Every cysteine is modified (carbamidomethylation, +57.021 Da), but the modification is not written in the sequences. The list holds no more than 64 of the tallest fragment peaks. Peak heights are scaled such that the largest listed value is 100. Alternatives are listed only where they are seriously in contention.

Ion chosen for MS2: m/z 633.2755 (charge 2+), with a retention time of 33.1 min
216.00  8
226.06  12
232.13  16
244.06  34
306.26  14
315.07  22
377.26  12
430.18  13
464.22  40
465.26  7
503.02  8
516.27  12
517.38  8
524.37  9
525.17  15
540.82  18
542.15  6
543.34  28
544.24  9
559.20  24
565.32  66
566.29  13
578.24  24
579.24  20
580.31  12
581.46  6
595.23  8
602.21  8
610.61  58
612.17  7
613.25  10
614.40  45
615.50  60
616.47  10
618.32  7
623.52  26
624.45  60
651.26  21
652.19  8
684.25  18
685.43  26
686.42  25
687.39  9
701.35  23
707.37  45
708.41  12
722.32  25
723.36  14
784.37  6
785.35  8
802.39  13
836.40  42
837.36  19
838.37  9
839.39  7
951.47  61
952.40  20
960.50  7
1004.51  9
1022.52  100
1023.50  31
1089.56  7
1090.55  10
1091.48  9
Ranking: {"NEADEAATSAMR": 0.99}
Mods: none | Elemental formula: C48H80N16O22S | Error: +0.8 ppm | Matched intensity: 57% | Residues whose order the peaks leave open: N1-E2, M11-R12
What each peak is:
- 226.06: b2-H2O
- 244.06: b2
- 306.26: y2
- 315.07: b3
- 377.26: y3
- 430.18: b4
- 464.22: y4
- 465.26: y4 isotope
- 542.15: b5-NH3
- 559.20: b5
- 565.32: y5
- 566.29: y5 isotope
- 602.21: a6
- 612.17: b6-H2O
- 613.25: b6-NH3
- 618.32: y6-H2O
- 624.45: p-H2O(2+)
- 684.25: b7-NH3
- 701.35: b7
- 707.37: y7
- 708.41: y7 isotope
- 784.37: b8-H2O
- 785.35: b8-NH3
- 802.39: b8
- 836.40: y8
- 837.36: y8 isotope
- 951.47: y9
- 952.40: y9 isotope
- 960.50: b10
- 1022.52: y10
- 1023.50: y10 isotope

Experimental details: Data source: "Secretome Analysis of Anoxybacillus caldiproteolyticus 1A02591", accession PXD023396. The sample under study is from Thermaerobacillus caldiproteolyticus. Sample conditions: strain: 1A02591; material: culture supernatant (secretome); medium: casein medium (0.3% casein, 0.2% yeast extract, artificial seawater, pH 7.5); time: 12 h growth at 55°C; extract: TCA/acetone precipitated proteins, trypsin digest; genome: JAEILW000000000. Protein cleavage by trypsin. Fragmentation: CID; instrument: LTQ Orbitrap Elite. Fragment masses are of low resolution, good to about 0.5 m/z.